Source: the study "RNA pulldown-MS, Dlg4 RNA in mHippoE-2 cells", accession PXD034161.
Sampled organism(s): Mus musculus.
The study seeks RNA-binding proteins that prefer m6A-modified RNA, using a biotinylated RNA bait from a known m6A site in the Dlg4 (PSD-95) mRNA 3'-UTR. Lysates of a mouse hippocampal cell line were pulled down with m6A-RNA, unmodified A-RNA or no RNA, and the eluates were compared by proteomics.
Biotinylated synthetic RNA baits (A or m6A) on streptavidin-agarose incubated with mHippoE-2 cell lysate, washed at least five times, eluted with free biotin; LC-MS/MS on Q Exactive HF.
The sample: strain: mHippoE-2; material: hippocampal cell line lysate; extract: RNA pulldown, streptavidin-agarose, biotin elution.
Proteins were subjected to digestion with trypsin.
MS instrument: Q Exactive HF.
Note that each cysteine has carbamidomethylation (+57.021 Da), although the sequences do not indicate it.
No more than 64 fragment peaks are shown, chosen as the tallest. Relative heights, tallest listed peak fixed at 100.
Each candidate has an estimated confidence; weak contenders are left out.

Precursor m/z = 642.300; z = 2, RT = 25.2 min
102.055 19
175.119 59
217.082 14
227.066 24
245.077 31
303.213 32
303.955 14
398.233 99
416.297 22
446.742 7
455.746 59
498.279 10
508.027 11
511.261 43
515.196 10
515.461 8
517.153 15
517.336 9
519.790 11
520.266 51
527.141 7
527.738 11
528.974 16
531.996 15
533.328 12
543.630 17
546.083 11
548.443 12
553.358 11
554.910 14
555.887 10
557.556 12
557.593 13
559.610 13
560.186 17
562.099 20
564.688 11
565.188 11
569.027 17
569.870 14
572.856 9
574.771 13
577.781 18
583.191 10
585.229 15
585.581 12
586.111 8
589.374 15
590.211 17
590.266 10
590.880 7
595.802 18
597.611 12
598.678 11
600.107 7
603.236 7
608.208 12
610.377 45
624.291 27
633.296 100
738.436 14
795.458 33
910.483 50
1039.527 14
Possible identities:
  EDEN(deam)GQGHLKR - 99%
PTMs: deamidation on N4 | Share of listed intensity explained: 57% | Protein's organism: Mus musculus | Observed mass: 1282.585 Da | Residues whose order the peaks leave open: none
Marked peaks: 175.12 (y1+) | 303.21 (y2+) | 416.30 (y3+) | 553.36 (y4+) | 610.38 (y5+) | 738.44 (y6+) | 795.46 (y7+) | 398.23 (y7++) | 910.48 (y8+) | 455.75 (y8++) | 1039.53 (y9+) | 520.27 (y9++) | 577.78 (y10++) | 245.08 (b2+) | 511.26 (y9-H2O++) | 227.07 (b2-H2O+) | 102.06 (a1+) | 217.08 (a2+) | 633.30 (parent-H2O++)